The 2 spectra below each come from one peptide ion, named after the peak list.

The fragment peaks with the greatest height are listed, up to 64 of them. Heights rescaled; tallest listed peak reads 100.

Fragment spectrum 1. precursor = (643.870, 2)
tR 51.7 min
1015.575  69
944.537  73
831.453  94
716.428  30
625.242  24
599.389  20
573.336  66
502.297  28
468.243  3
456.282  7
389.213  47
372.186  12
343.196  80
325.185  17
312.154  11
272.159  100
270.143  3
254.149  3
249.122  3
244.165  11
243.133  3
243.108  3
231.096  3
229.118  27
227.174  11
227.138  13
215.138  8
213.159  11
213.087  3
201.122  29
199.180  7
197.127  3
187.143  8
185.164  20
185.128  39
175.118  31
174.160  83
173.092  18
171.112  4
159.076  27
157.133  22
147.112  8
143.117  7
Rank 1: SAIAIDTIINQK (prob. 99%)
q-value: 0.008
Observed mass: 1285.725 Da
Assigned peaks: 272.159: b3, 831.453: y7, 343.196: b4, 944.537: y8, 1015.575: y9, 389.213: y3, 185.128: int(AI), 716.428: y6, 201.122: int(ID-CO), 502.297: y4, 159.076: b2, 229.118: int(ID), 157.133: int(AI-CO), 325.185: b4-H2O, 372.186: y3-NH3, 244.165: a3, 227.174: int(II), 215.138: int(TI), 147.112: y1, 187.143: int(TI-CO), 199.180: int(II-CO), 456.282: b5, 254.149: b3-H2O, 243.108: int(NQ), 197.127: int(TI-H2O)

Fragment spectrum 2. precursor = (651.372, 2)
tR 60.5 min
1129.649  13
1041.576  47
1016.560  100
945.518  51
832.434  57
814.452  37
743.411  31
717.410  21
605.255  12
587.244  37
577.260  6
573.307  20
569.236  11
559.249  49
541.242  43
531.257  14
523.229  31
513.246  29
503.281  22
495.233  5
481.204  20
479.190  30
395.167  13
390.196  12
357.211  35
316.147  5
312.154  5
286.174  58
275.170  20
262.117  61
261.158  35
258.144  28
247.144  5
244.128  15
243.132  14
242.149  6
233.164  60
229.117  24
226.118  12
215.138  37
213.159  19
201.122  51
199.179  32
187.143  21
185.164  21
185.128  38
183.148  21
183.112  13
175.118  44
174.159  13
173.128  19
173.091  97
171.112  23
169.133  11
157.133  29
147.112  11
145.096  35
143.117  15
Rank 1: TAIALDTILN(deam)QK (prob. 85%) / TAIALDTILNQ(deam)K (prob. 10%)
Same sequence; the site is what is uncertain.
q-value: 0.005
Observed mass: 1300.729 Da
Assigned peaks under the best match: 1016.560: y9, 173.091: b2, 286.174: b3, 832.434: y7, 945.518: y8, 357.211: b4, 145.096: a2, 258.144: y2-NH3, 503.281: y4, 717.410: y6, 275.170: y2, 1129.649: y10, 390.196: y3, 147.112: y1

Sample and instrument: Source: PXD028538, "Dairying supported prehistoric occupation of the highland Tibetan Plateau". Paleoproteomic study of ancient dental calculus from 40 individuals at archaeological sites across the interior Tibetan Plateau, spanning the late Neolithic to the Imperial period, to trace the onset of dairy consumption. Individuals were grouped by whether they came from arable or non-arable (high-altitude steppe) regions. Extraction blanks and ancient sheep bone positive controls were processed with each of five extraction batches. Calculus demineralized in EDTA, SP3 protocol (GuHCl, TCEP, CAA, magnetic beads), trypsin digestion, C18 StageTip desalting; nanoACQUITY C18 HSS T3 nanoLC, Q Exactive DDA top-12 HCD, positive mode. Conditions of this sample: extract: SP3 protein extraction, tryptic peptides. The proteins underwent trypsin digestion. Measurements were performed with Q Exactive as the instrument.